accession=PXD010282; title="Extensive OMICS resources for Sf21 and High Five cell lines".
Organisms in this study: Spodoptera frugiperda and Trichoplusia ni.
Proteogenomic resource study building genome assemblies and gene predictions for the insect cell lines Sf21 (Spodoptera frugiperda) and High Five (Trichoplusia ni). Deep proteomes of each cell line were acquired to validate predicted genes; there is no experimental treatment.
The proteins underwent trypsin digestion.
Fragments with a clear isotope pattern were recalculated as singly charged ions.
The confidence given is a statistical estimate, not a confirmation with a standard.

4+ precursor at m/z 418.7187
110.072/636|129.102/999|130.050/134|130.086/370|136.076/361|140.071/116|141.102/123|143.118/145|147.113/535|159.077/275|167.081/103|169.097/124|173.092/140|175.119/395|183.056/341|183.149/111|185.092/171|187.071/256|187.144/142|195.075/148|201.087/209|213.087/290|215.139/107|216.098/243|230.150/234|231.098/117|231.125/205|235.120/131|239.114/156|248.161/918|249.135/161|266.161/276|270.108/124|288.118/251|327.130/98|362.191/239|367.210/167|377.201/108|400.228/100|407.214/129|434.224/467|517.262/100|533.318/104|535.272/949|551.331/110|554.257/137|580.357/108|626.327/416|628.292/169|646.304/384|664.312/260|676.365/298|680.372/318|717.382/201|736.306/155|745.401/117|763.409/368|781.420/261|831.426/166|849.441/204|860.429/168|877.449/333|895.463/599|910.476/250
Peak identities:
110.072: immonium H
129.102: y1-H2O
130.086: y1-NH3
147.113: y1
159.077: internal TG
173.092: internal AE-CO
187.071: internal GE
187.144: internal TL-CO
201.087: internal AE
213.087: internal ET-H2O
215.139: internal TL
216.098: internal TN
230.150: y2-H2O
231.098: internal ET
239.114: internal HT
248.161: y2
249.135: b2-NH3
266.161: b2
270.108: internal ETG-H2O
288.118: internal ETG
367.210: b3
377.201: y3
434.224: y4
517.262: y5-H2O
533.318: b5-H2O
535.272: y5
551.331: b5
646.304: y6-H2O
664.312: y6
680.372: b6
763.409: b7-H2O
781.420: b7
877.449: b8-H2O
895.463: b8
Peptide matches: {"KHTLAETNIETGETK": 0.99}
PTMs: none
Elemental formula: C70H118N20O27
Calculated mass: 1670.8475 Da
Share of listed intensity explained: 66%
Backbone bonds with an ion: 12 of 14
Precursor neutral mass: 1670.846 Da